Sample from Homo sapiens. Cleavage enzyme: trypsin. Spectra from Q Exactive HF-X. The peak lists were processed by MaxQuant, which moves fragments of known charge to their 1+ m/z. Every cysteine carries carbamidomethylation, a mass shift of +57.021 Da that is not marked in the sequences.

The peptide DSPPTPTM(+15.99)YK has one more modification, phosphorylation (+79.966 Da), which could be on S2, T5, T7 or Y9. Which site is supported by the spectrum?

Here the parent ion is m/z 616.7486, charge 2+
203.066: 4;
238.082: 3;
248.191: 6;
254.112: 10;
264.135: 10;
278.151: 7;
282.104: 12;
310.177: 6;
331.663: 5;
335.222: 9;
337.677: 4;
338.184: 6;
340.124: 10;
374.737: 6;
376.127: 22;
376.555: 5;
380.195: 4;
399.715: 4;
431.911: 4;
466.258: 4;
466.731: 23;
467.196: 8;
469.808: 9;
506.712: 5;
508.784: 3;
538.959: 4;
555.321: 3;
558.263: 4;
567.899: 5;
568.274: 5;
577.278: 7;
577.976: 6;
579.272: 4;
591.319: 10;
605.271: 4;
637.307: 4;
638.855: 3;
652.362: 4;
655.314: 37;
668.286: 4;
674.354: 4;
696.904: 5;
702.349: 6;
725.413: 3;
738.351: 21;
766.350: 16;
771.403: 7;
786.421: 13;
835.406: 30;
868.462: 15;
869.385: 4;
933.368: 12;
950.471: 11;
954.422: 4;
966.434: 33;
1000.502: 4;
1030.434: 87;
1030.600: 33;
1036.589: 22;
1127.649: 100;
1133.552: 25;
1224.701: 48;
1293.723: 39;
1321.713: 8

The site is T5: DSPPT(+79.97)PTM(+15.99)YK. The site that agrees with y4 at 558.263 and y5 at 655.314 is T5 and not T7. Take y7(2+) at 467.196, y7 at 933.368 and y8 at 1030.434: this evidence fits T5 and not S2. A modification at T5 accounts for y2 at 310.177, y4 at 558.263 and y5 at 655.314, whereas one at Y9 does not.

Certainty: confident
Ions assigned:
ion	m/z
y8	1030.43
y5	655.31
y8-CH4SO	966.43
y7-H3PO4	835.41
y8-H3PO4(2+)	466.73
PPT(+79.97) internal	376.13
y6-H3PO4	738.35
y7	933.37
b3-H2O	282.10
y5-CH4SO	591.32
y7(2+)	467.20
y2	310.18
y8-H2O(2+)	506.71
y4	558.26
y5-H2O	637.31
b2	203.07
y7-CH4SO	869.39